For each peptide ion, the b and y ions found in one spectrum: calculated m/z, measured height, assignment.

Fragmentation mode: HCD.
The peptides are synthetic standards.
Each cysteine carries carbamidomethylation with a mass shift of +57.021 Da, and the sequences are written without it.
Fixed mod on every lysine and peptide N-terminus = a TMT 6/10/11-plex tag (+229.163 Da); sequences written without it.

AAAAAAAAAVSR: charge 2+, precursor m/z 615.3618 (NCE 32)
175.12;662 y(1)
262.15;126 y(2)
301.21;736 b(1)
361.22;53 y(3)
372.24;557 b(2)
432.26;84 y(4)
443.28;568 b(3)
503.29;84 y(5)
514.32;420 b(4)
574.33;168 y(6)
585.36;420 b(5)
645.37;273 y(7)
656.39;389 b(6)
716.40;441 y(8)
727.43;389 b(7)
787.44;578 y(9)
798.47;420 b(8)
858.48;620 y(10)
869.50;578 b(9)
929.52;999 y(11)
968.57;263 b(10)
1055.60;200 b(11)

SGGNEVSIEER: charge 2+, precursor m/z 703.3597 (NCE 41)
175.12;999 y(1)
304.16;500 y(2)
317.20;160 b(1)
374.22;80 b(2)
431.25;90 b(3)
433.20;100 y(3)
545.29;290 b(4)
546.29;120 y(4)
633.32;130 y(5)
674.33;859 b(5)
732.39;210 y(6)
773.40;320 b(6)
860.43;460 b(7)
861.43;160 y(7)
973.52;90 b(8)
975.47;30 y(8)
1032.50;50 y(9)
1089.52;140 y(10)
1102.56;100 b(9)

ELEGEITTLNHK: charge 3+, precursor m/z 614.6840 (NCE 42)
257.17;250 y(2) 2+
314.19;80 y(3) 2+
359.21;230 b(1)
370.73;20 y(4) 2+
376.28;699 y(1)
421.26;20 y(5) 2+
471.78;20 y(6) 2+
472.30;200 b(2)
513.33;410 y(2)
601.34;300 b(3)
627.38;300 y(3)
658.36;350 b(4)
740.46;80 y(4)
787.40;999 b(5)
841.51;60 y(5)
900.49;160 b(6)
942.56;40 y(6)
1001.54;60 b(7)
1102.58;20 b(8)

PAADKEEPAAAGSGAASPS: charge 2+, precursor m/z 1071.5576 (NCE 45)
203.10;999 y(2)
290.13;100 y(3)
398.26;250 b(2)
469.30;200 b(3)
584.32;659 b(4)
684.38;519 b(9) 2+
719.90;380 b(10) 2+
755.42;160 b(11) 2+
783.93;170 b(12) 2+
827.45;130 b(13) 2+
855.96;110 b(14) 2+
941.58;130 b(5)
970.51;140 b(17) 2+
1070.62;100 b(6)
1199.67;120 b(7)